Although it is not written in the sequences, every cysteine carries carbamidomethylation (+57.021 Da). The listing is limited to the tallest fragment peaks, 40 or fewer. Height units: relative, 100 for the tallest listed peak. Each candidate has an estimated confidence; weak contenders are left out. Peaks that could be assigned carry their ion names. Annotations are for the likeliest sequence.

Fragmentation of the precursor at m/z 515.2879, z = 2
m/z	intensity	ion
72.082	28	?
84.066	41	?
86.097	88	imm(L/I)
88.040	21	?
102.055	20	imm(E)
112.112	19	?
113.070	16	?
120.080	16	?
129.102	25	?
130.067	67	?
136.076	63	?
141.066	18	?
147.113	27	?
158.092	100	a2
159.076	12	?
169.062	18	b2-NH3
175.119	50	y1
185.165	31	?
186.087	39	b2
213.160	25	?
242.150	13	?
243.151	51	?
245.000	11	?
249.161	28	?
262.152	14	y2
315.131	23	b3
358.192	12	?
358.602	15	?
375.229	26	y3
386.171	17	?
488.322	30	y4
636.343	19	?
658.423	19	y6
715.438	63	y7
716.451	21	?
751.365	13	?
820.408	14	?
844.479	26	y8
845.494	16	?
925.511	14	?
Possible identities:
#1 NAEGGLILSR (very high)
Mass error: -0.2 ppm
Share of listed intensity explained: 44%
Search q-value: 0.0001
Protein's organism: Streptococcus pneumoniae
Residues whose order the peaks leave open: N1-A2, G5-L6

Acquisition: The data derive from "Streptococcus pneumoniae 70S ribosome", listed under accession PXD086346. The sample was taken from Streptococcus pneumoniae TIGR4. Sample details: strain: TIGR4; material: purified 70S ribosome; extract: in-gel trypsin digest, three gel slices. Cleavage enzyme: trypsin. The spectra were recorded on Q Exactive HF.